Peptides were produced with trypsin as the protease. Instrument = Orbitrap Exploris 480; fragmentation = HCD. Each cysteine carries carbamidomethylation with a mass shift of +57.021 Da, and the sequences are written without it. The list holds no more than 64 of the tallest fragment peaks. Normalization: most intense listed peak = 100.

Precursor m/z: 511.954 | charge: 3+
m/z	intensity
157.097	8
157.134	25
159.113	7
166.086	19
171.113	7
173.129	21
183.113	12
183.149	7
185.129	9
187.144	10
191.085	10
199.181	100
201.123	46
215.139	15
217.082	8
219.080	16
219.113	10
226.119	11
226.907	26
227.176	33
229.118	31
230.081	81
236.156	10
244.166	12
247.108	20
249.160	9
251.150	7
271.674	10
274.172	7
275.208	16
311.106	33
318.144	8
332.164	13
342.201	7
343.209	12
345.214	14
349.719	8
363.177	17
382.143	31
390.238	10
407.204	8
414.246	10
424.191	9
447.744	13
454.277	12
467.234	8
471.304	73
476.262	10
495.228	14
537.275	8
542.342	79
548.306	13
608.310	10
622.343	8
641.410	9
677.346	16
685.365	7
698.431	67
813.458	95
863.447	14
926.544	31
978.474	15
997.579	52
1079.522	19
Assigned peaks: 471.304 is y4; 236.156 is y4 2+; 542.342 is y5; 271.674 is y5 2+; 641.410 is y6; 698.431 is y7; 349.719 is y7 2+; 813.458 is y8; 926.544 is y9; 997.579 is y10; 227.176 is b2; 390.238 is b3; 537.275 is b4; 608.310 is b5; 201.123 is y2-NH3; 454.277 is y4-NH3; 685.365 is b13-H2O 2+; 199.181 is a2; 157.097 is GV internal; 157.134 is AI-CO internal; 171.113 is VA internal; 185.129 is AI internal; 191.085 is M[+15.9949]A-CO internal; 219.080 is M[+15.9949]A internal; 229.118 is ID internal; 311.106 is YM[+15.9949] internal; 332.164 is M[+15.9949]AI internal; 382.143 is YM[+15.9949]A internal; 424.191 is LYM[+15.9949] internal; 495.228 is LYM[+15.9949]A internal
ID: LLYM[+15.9949]AIDGVAPRAK (very strong)
Molecular formula: C69H116N18O19S | Measured neutral mass: 1532.840 Da | Residues whose order the peaks leave open: P11-K14